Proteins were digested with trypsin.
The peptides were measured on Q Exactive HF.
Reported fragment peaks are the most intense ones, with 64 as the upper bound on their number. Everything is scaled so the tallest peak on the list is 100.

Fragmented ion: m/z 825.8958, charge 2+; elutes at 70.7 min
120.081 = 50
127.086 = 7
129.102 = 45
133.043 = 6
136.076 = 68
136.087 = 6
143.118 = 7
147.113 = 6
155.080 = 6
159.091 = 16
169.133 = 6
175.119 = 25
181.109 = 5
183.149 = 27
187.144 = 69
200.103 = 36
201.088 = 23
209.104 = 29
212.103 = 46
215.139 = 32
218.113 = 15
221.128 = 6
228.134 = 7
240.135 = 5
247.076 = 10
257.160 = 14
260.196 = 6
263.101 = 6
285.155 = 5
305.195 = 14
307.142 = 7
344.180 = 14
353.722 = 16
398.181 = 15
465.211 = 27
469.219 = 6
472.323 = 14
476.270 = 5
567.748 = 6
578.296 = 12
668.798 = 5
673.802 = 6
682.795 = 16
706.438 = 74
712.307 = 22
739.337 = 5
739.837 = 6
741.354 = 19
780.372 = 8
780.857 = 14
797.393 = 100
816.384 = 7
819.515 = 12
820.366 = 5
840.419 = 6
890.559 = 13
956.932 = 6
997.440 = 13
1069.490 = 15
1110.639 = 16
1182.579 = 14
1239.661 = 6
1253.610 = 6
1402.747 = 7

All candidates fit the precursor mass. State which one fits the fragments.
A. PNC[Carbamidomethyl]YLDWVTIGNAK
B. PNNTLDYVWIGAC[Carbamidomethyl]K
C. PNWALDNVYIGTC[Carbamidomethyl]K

PNWALDNVYIGTC[Carbamidomethyl]K, listed as C. Match counts for b and y ions: 2 for A, 3 for B and 12 for C.

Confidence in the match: high
Fragment matches:
y1-18 129.102
imm(C(cam)) 133.043
imm(Y) 136.076
y1 147.113
imm(W) 159.091
b2 212.103
y2 307.142
b3 398.181
y4 465.211
b4 469.219
y5 578.296
y6 741.354
y7 840.419
y9 1069.490
y10 1182.579
y11 1253.610